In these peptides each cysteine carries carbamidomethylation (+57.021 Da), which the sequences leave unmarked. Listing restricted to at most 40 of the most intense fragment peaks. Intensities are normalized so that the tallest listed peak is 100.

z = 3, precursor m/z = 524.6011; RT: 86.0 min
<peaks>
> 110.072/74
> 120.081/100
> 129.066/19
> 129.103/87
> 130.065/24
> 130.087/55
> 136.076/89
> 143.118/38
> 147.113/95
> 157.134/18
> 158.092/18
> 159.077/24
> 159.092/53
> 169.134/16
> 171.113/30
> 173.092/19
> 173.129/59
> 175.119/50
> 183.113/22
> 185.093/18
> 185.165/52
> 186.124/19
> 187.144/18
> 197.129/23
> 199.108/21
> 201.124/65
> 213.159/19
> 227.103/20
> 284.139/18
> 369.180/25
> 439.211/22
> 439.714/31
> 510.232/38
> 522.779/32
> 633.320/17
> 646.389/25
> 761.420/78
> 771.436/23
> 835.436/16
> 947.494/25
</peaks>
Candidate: QGDINPWDETLRK [very likely, 90%]
Modifications: none | Molecular formula: C68H106N20O23 | Calculated mass: 1570.7740 Da | Explained intensity: 34% | Backbone bonds with an ion: 5 of 12 | Protein: Mitotic checkpoint serine/threonine-protein kinase bub-1 (bub-1, Q21776) | Position in protein: 643-655 | Organism: Caenorhabditis elegans | Neutral mass: 1570.781 Da | Residues the ladder does not order: Q1-N5, E9-R12
Matched peaks: y1-H2O at 129.103 | y1-NH3 at 130.087 | y1 at 147.113 | a2 at 158.092 | imm. W at 159.092 | b5-H2O at 510.232 | y8++ at 522.779 | y5 at 646.389 | y6 at 761.420 | y7 at 947.494

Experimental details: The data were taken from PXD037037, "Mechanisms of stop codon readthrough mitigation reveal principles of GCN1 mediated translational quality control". The study's record names Caenorhabditis elegans and Homo sapiens. Enzyme used for proteolysis: trypsin. Which instrument and fragmentation? Q Exactive HF and HCD.